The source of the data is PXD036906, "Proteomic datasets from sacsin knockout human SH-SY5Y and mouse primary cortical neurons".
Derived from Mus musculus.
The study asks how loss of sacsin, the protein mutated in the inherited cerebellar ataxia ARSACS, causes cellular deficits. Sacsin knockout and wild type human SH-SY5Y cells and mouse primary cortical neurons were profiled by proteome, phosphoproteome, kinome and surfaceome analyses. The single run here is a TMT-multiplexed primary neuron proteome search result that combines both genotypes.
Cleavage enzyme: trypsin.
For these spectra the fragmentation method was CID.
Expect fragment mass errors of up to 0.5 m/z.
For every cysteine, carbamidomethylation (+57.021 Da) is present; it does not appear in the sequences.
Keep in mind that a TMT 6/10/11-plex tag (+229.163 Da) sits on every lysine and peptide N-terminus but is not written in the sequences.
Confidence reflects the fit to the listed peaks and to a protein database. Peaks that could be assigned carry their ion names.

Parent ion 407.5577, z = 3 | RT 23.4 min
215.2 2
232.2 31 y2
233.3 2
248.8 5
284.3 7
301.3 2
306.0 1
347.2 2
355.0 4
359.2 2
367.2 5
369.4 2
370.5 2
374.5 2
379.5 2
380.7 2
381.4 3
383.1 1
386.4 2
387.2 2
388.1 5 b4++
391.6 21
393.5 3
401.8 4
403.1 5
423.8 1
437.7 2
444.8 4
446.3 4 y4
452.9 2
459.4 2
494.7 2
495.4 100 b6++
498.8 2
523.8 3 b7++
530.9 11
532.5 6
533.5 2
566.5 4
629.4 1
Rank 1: RPYEVDGR
How sure: secure
PTMs: only the fixed ones
Theoretical neutral mass: 1219.6512 Da
Precursor error: +0.0 ppm
Matched intensity: 54%
Bonds covered: 3 of 7
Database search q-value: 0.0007
Protein: Scaffold attachment factor B1 (Safb, D3YXK2)
Taxon: Mus musculus
Observed mass: 1219.651 Da
Order not shown by the fragments: R1-E4, V5-D6